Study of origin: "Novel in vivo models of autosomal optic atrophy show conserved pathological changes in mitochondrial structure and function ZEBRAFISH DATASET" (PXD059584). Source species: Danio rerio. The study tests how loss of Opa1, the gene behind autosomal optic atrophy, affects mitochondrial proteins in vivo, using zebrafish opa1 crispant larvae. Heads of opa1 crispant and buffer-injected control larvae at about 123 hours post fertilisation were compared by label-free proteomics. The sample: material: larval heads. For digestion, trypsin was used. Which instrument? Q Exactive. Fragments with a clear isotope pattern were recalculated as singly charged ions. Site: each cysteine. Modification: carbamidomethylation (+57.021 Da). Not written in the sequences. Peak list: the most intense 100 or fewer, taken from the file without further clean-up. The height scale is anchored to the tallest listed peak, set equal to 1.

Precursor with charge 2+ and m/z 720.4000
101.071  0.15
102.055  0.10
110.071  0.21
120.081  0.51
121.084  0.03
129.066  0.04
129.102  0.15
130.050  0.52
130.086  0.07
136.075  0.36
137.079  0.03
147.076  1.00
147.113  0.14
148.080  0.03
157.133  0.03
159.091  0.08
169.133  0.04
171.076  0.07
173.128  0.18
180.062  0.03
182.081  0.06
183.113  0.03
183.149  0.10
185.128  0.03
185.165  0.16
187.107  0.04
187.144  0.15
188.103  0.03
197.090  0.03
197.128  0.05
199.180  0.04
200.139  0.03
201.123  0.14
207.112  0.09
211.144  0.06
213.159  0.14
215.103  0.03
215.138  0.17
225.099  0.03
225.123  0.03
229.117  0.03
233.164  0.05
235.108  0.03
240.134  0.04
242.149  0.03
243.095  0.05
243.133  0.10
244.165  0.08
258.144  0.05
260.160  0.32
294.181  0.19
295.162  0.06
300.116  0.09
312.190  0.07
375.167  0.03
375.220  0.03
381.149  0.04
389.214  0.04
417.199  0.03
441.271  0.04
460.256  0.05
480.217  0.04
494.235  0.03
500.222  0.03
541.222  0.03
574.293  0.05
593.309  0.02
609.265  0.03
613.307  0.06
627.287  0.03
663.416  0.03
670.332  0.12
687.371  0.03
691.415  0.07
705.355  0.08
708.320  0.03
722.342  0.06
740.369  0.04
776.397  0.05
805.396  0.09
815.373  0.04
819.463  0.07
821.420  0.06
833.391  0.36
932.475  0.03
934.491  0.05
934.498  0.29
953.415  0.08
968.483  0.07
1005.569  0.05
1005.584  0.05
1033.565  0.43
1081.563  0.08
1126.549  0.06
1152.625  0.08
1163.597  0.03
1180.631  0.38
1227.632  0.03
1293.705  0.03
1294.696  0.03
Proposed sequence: VLLDLHQDVFIQ
Assignment confidence: 99%
Modified residues: none
Theoretical neutral mass: 1438.7820 Da
Intensity explained: 51%
Organism: Danio rerio
Measured neutral mass: 1438.785 Da
Residues whose order the peaks leave open: V1-L2, L3-D4, L5-H6
What each peak is:
- immonium Q, 101.07
- immonium H, 110.07
- immonium F, 120.08
- immonium F iso1, 121.08
- y1-H2O, 129.07
- y1-NH3, 130.05
- y1, 147.08
- y1 iso1, 148.08
- a2, 185.17
- int DV-CO, 187.11
- int LD-CO, 201.12
- b2, 213.16
- int DV, 215.10
- int LD, 229.12
- y2-H2O, 242.15
- y2-NH3, 243.13
- y2, 260.16
- int HQD, 381.15
- b4, 441.27
- int HQDV, 480.22
- int DLHQ, 494.24
- a6, 663.42
- b6, 691.42
- b7, 819.46
- b8, 934.50
- a9, 1005.57
- b9, 1033.57
- b10-NH3, 1163.60
- b10, 1180.63
- y10, 1227.63
- b11, 1293.71